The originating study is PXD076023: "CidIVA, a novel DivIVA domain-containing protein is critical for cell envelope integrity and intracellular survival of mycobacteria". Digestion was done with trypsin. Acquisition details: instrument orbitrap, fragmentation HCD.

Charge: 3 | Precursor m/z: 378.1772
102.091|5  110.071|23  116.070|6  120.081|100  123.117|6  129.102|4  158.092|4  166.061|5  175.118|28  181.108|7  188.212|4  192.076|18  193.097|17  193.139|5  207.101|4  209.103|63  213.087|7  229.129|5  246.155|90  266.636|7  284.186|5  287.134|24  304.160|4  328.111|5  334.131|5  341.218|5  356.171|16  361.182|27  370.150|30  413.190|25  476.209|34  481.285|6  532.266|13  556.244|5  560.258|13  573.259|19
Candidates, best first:
1. AHFGFPDDAR, probability 0.99
Modifications: none
Chemical formula: C51H69N15O15
Calculated monoisotopic mass: 1131.5098 Da
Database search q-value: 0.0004
Neutral mass: 1131.510 Da
Stretches of unproven order: A1-H2
Assigned peaks: 175.118: y1, 246.155: y2, 361.182: y3, 476.209: y4, 573.259: y5, 287.134: y5++, 209.103: b2, 356.171: b3, 413.190: b4, 207.101: b4++, 560.258: b5, 158.092: y1-NH3, 229.129: y2-NH3, 181.108: a2, 532.266: a5, 213.087: int PD, 328.111: int PDD, 110.071: H immonium, 120.081: F immonium